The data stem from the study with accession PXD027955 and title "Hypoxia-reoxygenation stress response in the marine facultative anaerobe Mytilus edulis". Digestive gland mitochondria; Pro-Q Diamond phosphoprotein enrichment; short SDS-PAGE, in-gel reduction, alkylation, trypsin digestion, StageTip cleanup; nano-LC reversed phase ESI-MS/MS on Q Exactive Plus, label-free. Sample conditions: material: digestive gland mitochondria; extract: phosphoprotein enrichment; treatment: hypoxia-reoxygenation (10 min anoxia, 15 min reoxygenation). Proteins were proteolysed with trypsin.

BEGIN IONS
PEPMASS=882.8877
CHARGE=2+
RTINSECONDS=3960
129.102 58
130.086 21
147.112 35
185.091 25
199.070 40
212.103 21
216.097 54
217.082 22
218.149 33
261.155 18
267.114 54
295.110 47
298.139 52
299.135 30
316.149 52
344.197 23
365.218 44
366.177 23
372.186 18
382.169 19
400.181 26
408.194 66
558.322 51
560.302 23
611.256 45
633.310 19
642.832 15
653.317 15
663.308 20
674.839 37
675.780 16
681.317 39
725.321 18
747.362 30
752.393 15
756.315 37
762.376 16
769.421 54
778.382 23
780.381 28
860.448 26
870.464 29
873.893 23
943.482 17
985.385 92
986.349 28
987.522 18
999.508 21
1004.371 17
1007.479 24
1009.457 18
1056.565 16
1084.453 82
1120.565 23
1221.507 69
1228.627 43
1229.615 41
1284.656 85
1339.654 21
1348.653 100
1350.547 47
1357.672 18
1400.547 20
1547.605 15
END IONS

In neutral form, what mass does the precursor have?
Neutral mass: 1763.761 Da; formula: (m/z − 1.00728) × 2.

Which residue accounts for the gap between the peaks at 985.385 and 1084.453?
The step is 99.068; valine (V) has residue mass 99.068 and matches it.

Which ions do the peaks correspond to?
y1 at 147.11, y2 at 218.15, y3 at 365.22, y6 at 756.32, y8 at 985.39, y9 at 1084.45, y10 at 1221.51, y10 2+ at 611.26, y11 at 1350.55, y11 2+ at 675.78, y12 2+ at 725.32, b2 at 217.08, b3 at 316.15, b6 at 681.32, b7 at 780.38, b9 at 1009.46, b12 at 1400.55, b13 at 1547.61, y1-H2O at 129.10, y1-NH3 at 130.09, b2-H2O at 199.07, b3-H2O at 298.14, b6-H2O at 663.31, b7-H2O at 762.38, a7 at 752.39, VEH internal at 366.18

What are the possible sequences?
ESVVEHVNDC[Carbamidomethyl]C[Carbamidomethyl]AFAK
Confidence in the match: 0.99
Likely co-fragmented peptide: SQTTPMLM[Oxidation]INTEQQK/2 at m/z 883.43, with b2 at 216.10, y6 at 747.36, y7 at 860.45, y8 at 1007.48, y9 at 1120.57, y11 at 1348.65